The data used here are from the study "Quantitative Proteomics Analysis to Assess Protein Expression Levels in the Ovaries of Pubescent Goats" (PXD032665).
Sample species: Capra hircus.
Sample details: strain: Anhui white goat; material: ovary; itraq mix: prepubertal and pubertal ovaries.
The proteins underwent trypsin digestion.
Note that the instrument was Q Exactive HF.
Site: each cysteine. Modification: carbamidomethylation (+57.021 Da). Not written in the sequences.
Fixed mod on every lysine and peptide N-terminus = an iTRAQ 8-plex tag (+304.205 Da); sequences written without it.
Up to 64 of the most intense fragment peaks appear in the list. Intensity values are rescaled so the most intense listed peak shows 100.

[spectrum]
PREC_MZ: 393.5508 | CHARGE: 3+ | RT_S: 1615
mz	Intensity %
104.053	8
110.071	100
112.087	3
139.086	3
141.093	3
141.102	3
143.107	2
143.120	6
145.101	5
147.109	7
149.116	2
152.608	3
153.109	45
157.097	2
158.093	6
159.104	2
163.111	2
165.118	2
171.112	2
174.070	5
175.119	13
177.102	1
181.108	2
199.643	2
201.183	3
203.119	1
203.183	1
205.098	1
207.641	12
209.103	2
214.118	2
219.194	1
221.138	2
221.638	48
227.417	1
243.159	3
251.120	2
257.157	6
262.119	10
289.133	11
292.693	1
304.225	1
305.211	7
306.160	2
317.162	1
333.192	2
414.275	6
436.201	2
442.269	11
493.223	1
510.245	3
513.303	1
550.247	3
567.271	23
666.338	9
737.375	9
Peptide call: HAVGGFMR (very strong)
PTMs: only the fixed ones; Backbone bonds with an ion: 6 of 7; Residues the ladder does not order: G5-F6
Assigned peaks: 104.053 [immonium M] | 110.071 [immonium H] | 112.087 [immonium R-NH3] | 157.097 [internal VG] | 158.093 [y_1-NH3] | 171.112 [internal AV] | 175.119 [y_1] | 177.102 [internal GF-CO] | 205.098 [internal GF] | 214.118 [internal VGG] | 221.638 [b_1^2+] | 257.157 [b_2^2+] | 262.119 [internal GGF] | 289.133 [y_2-NH3] | 305.211 [whole tag] | 306.160 [y_2] | 414.275 [a_1] | 436.201 [y_3-NH3] | 442.269 [b_1] | 493.223 [y_4-NH3] | 510.245 [y_4] | 513.303 [b_2] | 550.247 [y_5-NH3] | 567.271 [y_5] | 666.338 [y_6] | 737.375 [y_7]